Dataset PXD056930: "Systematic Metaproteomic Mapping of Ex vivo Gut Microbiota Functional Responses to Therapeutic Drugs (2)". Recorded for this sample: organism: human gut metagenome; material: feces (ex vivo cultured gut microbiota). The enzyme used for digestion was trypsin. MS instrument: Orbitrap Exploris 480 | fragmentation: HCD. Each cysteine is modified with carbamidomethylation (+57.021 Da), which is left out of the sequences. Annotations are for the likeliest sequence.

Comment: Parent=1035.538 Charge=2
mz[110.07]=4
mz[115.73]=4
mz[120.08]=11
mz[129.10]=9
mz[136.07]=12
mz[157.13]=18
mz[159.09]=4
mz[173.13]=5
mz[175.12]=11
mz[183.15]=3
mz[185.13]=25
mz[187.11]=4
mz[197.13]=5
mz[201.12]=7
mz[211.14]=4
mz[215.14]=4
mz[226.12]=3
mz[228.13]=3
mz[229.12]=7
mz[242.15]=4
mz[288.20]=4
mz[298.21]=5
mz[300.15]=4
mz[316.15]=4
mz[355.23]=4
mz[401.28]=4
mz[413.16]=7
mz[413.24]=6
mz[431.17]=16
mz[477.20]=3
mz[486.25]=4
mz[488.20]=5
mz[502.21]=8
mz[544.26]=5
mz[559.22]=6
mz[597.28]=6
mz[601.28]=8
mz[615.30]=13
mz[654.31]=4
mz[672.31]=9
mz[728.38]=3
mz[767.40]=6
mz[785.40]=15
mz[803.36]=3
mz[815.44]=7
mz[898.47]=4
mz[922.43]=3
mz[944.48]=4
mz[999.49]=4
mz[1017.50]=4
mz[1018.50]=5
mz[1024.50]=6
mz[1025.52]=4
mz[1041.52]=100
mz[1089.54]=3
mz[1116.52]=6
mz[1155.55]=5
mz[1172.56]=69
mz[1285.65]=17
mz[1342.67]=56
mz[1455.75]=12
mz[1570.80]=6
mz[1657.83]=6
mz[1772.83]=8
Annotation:
y1 +R 175.12
y2 +I 288.20
y3 +I 401.28
y7 815.44
y8 +E 944.48
y9 +P 1041.52
y10 +M 1172.56
y11 +I 1285.65
y12 +G 1342.67
y13 +L 1455.75
y15 +SD 1657.83
y16 +D 1772.83
b2 +AI 185.13
b3 +I 298.21
b4 +D 413.24
b6 +SD 615.30
b7 +L 728.38
b8 +G 785.40
y9-17 1024.50
y10-17 1155.55
b6-18 597.28
b8-18 767.40
a2 157.13
ID-28 internal 201.12
ID internal 229.12
GEI internal 300.15
IDS internal 316.15
IDSD internal 431.17
Candidate: AIIDSDLGIMPENNGEIIR
Probability: 0.90
Alternative assignments: -
PTMs: none | Explained intensity: 71% | Cleavages seen: 13 of 18 | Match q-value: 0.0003